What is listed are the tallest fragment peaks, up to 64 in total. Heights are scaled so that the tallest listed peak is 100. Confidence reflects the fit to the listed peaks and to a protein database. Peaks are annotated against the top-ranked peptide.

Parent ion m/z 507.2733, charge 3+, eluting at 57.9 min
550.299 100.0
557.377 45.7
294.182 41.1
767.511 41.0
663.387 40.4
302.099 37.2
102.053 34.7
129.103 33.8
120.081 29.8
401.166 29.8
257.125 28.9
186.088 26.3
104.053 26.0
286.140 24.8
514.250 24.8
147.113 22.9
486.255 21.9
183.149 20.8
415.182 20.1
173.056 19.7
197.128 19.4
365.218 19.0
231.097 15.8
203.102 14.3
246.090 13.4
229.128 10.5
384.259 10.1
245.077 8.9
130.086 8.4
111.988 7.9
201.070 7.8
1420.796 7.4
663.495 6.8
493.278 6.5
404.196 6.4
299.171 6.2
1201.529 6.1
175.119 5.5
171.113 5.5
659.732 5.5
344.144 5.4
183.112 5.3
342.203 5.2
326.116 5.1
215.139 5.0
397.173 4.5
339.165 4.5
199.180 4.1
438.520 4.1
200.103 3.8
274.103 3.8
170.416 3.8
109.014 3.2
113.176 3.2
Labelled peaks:
147.113 → y1
294.182 → y2
365.218 → y3
183.112 → y3^2
493.278 → y5
550.299 → y6
663.387 → y7
171.113 → b2
286.140 → b3
415.182 → b4
514.250 → b5
129.103 → y1-18
130.086 → y1-17
397.173 → b4-18
486.255 → a5
186.088 → int. GGA
200.103 → int. GAA
257.125 → int. GGAA
299.171 → int. IGGA
302.099 → int. GDE
342.203 → int. EVI
344.144 → int. DEV
401.166 → int. GDEV
120.081 → Imm-F
Candidate sequences: {"IGDEVITEIGGAAFK": "very high"}
Modifications: none
Elemental formula: C68H110N16O23
Precursor mass error: +3.3 ppm
Matched intensity: 60%
Bond coverage: 10 of 14
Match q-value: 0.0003
Source protein: Surface antigen BspA (TPE_1291, S6A3Q6)
Protein positions: 95-109
Precursor neutral mass: 1518.798 Da

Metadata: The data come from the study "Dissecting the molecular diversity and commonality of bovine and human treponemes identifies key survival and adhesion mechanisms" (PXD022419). The peptides result from digestion with trypsin. Instrument: Q Exactive.